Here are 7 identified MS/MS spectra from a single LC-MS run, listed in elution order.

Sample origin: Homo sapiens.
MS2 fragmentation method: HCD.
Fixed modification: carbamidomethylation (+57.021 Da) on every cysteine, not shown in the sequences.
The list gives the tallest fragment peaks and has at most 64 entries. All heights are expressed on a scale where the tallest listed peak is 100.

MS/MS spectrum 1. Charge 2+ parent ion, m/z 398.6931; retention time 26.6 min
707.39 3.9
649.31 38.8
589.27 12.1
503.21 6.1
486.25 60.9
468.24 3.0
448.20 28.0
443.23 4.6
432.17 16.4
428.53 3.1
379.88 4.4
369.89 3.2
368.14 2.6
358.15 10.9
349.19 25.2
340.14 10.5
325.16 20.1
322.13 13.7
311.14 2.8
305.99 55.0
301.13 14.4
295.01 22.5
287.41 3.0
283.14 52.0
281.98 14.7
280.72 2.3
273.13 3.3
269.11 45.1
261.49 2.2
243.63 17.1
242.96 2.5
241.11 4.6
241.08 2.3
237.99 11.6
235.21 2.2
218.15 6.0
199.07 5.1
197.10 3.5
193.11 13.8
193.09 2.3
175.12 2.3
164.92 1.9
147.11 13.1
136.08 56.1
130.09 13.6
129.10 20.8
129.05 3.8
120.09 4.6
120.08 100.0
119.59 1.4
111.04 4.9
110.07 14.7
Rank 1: FYHMAK
Estimated confidence: 0.95
What each peak is: 120.08 (F immonium) | 486.25 (y4) | 136.08 (Y immonium) | 283.14 (a2) | 269.11 (int(HM)) | 649.31 (y5) | 448.20 (b3) | 349.19 (y3) | 129.10 (y1-18) | 325.16 (y5^2) | 243.63 (y4^2) | 432.17 (int(YHM)) | 110.07 (H immonium) | 301.13 (int(YH)) | 130.09 (y1-17) | 147.11 (y1) | 340.14 (int(HMA)) | 503.21 (int(YHMA)) | 218.15 (y2) | 241.11 (int(HM-28)) | 273.13 (int(YH-28)) | 468.24 (y4-18) | 311.14 (b2)

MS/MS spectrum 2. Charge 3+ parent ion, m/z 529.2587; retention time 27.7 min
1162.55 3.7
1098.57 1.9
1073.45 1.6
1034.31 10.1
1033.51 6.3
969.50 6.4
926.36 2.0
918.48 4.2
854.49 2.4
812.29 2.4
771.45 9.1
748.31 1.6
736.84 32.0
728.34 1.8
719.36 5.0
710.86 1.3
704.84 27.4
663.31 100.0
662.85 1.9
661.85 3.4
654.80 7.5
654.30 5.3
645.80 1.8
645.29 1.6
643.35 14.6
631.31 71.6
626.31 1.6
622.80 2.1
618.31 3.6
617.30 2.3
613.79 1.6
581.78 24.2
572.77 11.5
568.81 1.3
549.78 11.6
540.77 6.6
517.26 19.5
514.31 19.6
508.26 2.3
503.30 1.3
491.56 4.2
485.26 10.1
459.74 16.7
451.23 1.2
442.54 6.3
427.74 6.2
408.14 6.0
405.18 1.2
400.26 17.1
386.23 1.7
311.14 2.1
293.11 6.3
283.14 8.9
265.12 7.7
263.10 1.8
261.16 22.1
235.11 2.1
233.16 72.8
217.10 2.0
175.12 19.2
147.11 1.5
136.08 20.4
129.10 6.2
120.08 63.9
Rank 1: LFYEDM(ox)KENPKR
Estimated confidence: 0.99
What each peak is: 663.31 (y10^2) | 233.16 (a2) | 631.31 (y10-64^2) | 120.08 (F immonium) | 736.84 (y11^2) | 704.84 (y11-64^2) | 581.78 (y9^2) | 261.16 (b2) | 136.08 (Y immonium) | 514.31 (y4) | 517.26 (y8^2) | 175.12 (y1) | 400.26 (y3) | 459.74 (y7^2) | 643.35 (y5) | 549.78 (y9-64^2) | 572.77 (y9-18^2) | 485.26 (y8-64^2) | 771.45 (y6) | 283.14 (int(FY-28)) | 265.12 (int(YE-28)) | 654.80 (y10-17^2) | 969.50 (y8-64) | 1033.51 (y8) | 293.11 (int(YE)) | 442.54 (y10^3) | 427.74 (y7-64^2) | 408.14 (int(YED)) | 654.30 (y10-18^2) | 491.56 (y11^3) | 918.48 (y7) | 1162.55 (y9) | 854.49 (y7-64) | 508.26 (y8-18^2) | 311.14 (int(FY)) | 728.34 (y11-17^2) | 386.23 (y6^2) | 405.18 (int(M(ox)KE)) | 451.23 (y7-17^2)

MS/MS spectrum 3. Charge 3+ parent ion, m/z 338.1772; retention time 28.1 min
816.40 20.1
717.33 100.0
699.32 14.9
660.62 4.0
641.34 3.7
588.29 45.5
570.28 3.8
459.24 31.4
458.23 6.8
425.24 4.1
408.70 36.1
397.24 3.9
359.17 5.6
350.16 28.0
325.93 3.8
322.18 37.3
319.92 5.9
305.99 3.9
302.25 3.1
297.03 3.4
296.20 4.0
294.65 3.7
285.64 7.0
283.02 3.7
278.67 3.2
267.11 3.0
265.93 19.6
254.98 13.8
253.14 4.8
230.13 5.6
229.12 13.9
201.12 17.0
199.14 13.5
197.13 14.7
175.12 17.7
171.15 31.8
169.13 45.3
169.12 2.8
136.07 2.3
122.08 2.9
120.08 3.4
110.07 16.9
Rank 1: PVVEEHFR
Estimated confidence: 0.99
What each peak is: 717.33 (y5) | 588.29 (y4) | 169.13 (a2) | 322.18 (y2) | 408.70 (y6^2) | 171.15 (int(VV-28)) | 459.24 (y3) | 350.16 (y5-18^2) | 816.40 (y6) | 175.12 (y1) | 201.12 (int(VE-28)) | 110.07 (H immonium) | 699.32 (y5-18) | 197.13 (b2) | 229.12 (int(VE)) | 199.14 (int(VV)) | 285.64 (y4-18^2) | 458.23 (y7^2) | 359.17 (y5^2) | 230.13 (y3^2) | 425.24 (b4) | 296.20 (b3) | 397.24 (a4) | 570.28 (y4-18) | 294.65 (y4^2) | 120.08 (F immonium) | 267.11 (int(EH))

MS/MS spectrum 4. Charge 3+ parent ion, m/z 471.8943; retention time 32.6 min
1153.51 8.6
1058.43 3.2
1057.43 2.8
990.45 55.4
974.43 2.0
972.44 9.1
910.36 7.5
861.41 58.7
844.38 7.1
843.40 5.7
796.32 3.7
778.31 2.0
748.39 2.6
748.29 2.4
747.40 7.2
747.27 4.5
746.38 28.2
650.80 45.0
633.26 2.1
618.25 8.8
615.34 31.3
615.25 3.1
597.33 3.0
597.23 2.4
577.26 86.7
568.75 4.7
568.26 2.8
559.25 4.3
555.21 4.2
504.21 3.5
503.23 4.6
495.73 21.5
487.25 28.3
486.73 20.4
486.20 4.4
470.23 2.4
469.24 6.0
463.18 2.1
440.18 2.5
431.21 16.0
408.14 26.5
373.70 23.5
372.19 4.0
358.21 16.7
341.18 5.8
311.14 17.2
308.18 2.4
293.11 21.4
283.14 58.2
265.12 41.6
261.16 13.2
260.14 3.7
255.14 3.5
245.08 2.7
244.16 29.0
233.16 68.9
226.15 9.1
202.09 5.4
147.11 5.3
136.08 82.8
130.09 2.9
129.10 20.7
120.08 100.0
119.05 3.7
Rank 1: LFYEDMKENPK
Estimated confidence: 0.99
What each peak is: 120.08 (F immonium) | 577.26 (y9^2) | 136.08 (Y immonium) | 233.16 (a2) | 861.41 (y7) | 283.14 (int(FY-28)) | 990.45 (y8) | 650.80 (y10^2) | 265.12 (int(YE-28)) | 615.34 (y5) | 244.16 (y2) | 487.25 (y4) | 746.38 (y6) | 408.14 (int(YED)) | 373.70 (y6^2) | 495.73 (y8^2) | 293.11 (int(YE)) | 129.10 (y1-18) | 486.73 (y8-18^2) | 311.14 (int(FY)) | 358.21 (y3) | 431.21 (y7^2) | 261.16 (b2) | 972.44 (y8-18) | 226.15 (y2-18) | 1153.51 (y9) | 844.38 (y7-17) | 469.24 (y4-18) | 341.18 (y3-17) | 843.40 (y7-18) | 147.11 (y1) | 503.23 (int(MKEN)) | 555.21 (int(FYED)) | 372.19 (int(KEN)) | 260.14 (int(MK)) | 504.21 (int(EDMK)) | 597.33 (y5-18) | 130.09 (y1-17) | 568.26 (y9-18^2) | 245.08 (int(ED)) | 440.18 (int(FYE)) | 308.18 (y5^2)

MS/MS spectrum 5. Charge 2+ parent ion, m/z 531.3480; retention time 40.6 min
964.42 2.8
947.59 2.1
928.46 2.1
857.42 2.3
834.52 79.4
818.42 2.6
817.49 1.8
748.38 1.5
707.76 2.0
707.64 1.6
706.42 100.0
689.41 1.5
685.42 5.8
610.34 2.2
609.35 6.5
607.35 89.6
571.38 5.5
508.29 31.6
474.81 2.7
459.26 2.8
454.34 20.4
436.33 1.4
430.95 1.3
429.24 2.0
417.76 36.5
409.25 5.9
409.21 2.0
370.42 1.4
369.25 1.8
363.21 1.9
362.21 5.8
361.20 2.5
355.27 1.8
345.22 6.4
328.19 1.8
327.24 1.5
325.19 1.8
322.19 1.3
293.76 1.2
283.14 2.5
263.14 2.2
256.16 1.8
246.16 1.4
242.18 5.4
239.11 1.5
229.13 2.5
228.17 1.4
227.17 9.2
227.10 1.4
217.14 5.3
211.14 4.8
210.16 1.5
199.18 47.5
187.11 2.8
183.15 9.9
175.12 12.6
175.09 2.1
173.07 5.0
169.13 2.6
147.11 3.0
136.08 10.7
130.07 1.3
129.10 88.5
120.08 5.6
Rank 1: KVKVVYVAR
Estimated confidence: 0.90
What each peak is: 706.42 (y6) | 607.35 (y5) | 834.52 (y7) | 417.76 (y7^2) | 508.29 (y4) | 175.12 (y1) | 136.08 (Y immonium) | 345.22 (y3) | 409.25 (y7-17^2) | 362.21 (int(VVY)) | 211.14 (b2-17) | 229.13 (y2-17) | 263.14 (int(VY)) | 817.49 (y7-17) | 328.19 (y3-17) | 327.24 (int(VKV)) | 210.16 (b2-18) | 228.17 (b2) | 246.16 (y2)

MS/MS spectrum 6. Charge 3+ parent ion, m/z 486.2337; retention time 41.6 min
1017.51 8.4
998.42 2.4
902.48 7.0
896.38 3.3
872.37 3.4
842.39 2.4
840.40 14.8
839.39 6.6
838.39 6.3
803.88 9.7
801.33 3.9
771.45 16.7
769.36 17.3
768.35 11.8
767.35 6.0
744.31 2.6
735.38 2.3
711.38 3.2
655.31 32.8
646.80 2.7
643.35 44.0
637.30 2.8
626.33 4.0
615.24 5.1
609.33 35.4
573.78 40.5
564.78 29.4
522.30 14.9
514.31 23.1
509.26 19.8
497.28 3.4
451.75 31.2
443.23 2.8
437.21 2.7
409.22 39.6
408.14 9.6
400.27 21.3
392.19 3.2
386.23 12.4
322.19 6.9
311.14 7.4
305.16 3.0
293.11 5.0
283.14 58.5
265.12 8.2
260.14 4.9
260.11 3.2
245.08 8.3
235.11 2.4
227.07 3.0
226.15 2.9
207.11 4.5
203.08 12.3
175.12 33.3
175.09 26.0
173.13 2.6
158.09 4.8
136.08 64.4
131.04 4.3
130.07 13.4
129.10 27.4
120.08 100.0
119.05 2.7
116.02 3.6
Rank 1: FYEDMKENPKR
Estimated confidence: 0.99
What each peak is: 120.08 (F immonium) | 136.08 (Y immonium) | 283.14 (a2) | 643.35 (y5) | 573.78 (y9^2) | 175.12 (y1) | 655.31 (y10^2) | 451.75 (y7^2) | 564.78 (y9-18^2) | 514.31 (y4) | 400.27 (y3) | 509.26 (y8^2) | 771.45 (y6) | 386.23 (y6^2) | 408.14 (int(YED)) | 1017.51 (y8) | 245.08 (int(ED)) | 265.12 (int(YE-28)) | 311.14 (b2) | 902.48 (y7) | 293.11 (int(YE)) | 260.14 (int(MK)) | 158.09 (y1-17) | 626.33 (y5-17) | 497.28 (y4-17) | 227.07 (int(ED-18)) | 226.15 (int(PK)) | 443.23 (y7-17^2) | 437.21 (y10^3) | 646.80 (y10-17^2)

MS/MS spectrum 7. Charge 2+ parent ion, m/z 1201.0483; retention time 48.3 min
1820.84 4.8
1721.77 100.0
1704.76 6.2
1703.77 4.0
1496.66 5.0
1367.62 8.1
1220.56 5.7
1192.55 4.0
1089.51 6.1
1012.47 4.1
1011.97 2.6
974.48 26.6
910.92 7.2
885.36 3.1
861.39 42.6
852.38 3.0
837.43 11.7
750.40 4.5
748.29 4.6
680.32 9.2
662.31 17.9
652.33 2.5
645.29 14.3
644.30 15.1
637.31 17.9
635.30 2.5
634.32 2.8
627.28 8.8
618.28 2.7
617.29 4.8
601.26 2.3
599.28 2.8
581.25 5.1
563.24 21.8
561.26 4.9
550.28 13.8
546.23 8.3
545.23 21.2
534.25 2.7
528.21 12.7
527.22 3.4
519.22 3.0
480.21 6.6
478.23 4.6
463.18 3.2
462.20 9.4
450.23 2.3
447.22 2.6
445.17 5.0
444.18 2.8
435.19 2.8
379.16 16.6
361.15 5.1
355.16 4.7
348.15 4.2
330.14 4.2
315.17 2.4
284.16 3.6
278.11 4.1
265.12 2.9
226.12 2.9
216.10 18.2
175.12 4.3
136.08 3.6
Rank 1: TNYTTVPQEFMDHSISPFMR
Estimated confidence: 0.99
What each peak is: 1721.77 (y14) | 861.39 (y14^2) | 974.48 (y8) | 563.24 (b5-18) | 216.10 (b2) | 637.31 (y5) | 662.31 (b6-18) | 379.16 (b3) | 550.28 (y4) | 837.43 (y7) | 462.20 (b4-18) | 680.32 (b6) | 1367.62 (y11) | 910.92 (y15^2) | 480.21 (b4) | 1704.76 (y14-17) | 1089.51 (y9) | 1220.56 (y10) | 361.15 (b3-18) | 581.25 (b5) | 1496.66 (y12) | 1820.84 (y15) | 355.16 (int(PQE)) | 748.29 (int(PQEFMD)) | 750.40 (y6) | 175.12 (y1) | 1012.47 (y17^2 isotope) | 278.11 (int(NY)) | 1703.77 (y14-18) | 136.08 (Y immonium) | 463.18 (b4-17) | 852.38 (y14-18^2) | 226.12 (int(PQ)) | 265.12 (int(YT)) | 1011.97 (y17^2) | 652.33 (a6)